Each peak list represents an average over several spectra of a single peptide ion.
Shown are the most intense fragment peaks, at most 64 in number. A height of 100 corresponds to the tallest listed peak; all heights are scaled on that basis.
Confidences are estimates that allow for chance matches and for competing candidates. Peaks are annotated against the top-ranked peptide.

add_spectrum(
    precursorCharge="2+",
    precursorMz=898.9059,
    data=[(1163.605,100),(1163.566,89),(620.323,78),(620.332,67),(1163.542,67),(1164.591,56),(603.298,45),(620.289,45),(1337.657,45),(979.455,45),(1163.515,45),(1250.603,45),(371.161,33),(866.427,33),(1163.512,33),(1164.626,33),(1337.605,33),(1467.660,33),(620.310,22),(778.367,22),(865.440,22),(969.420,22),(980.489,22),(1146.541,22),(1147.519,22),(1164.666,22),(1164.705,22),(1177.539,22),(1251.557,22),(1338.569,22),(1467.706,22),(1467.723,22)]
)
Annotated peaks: 620.31 y5 | 778.37 y7 | 865.44 y8 | 979.46 y9 | 1163.54 y11 | 1250.60 y12 | 1337.61 y13 | 1177.54 b13 | 603.30 y5-NH3 | 1146.54 y11-NH3
Rank 1: ATGTESSPSNSSAPFNRS
How sure: 0.90
Elemental formula: C72H113N23O31; Intensity explained: 28%

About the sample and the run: The sample was taken from Zea mays. The fragments were produced by CID.